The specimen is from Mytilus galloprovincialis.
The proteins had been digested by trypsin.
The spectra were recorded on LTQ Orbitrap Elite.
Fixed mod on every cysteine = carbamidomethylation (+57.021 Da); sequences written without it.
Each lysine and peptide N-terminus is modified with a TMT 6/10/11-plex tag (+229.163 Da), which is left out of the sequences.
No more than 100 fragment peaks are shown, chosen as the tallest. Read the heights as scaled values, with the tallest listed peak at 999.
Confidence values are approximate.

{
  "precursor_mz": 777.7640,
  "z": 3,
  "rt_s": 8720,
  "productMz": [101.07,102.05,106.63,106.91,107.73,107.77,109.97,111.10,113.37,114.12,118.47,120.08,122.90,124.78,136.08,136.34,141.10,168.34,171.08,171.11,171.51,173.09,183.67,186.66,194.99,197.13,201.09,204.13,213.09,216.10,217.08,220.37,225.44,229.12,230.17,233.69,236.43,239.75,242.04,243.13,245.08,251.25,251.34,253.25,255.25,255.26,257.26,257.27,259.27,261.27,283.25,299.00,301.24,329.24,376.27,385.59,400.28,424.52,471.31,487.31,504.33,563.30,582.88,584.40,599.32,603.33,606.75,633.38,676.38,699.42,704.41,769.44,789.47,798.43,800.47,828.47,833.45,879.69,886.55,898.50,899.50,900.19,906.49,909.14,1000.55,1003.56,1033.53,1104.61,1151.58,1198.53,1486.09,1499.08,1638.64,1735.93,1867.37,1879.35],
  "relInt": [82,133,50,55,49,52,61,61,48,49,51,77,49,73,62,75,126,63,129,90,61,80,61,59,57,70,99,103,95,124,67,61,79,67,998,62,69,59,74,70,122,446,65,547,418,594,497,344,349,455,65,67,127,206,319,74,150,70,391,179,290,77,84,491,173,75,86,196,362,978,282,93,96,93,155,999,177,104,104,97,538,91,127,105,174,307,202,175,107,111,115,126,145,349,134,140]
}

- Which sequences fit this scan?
  VAALDEATSQIGLEAEQK
P(correct): 0.99

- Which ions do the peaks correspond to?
  y1	376.27
y2	504.33
y3	633.38
y4	704.41
y5	833.45
y7	1003.56
b1	329.24
b2	400.28
b3	471.31
b4	584.40
b5	699.42
b6	828.47
b7	899.50
b8	1000.55
y2-NH3	487.31
a1	301.24
a6	800.47
immonium Q	101.07
immonium E	102.05
cleaved tag	230.17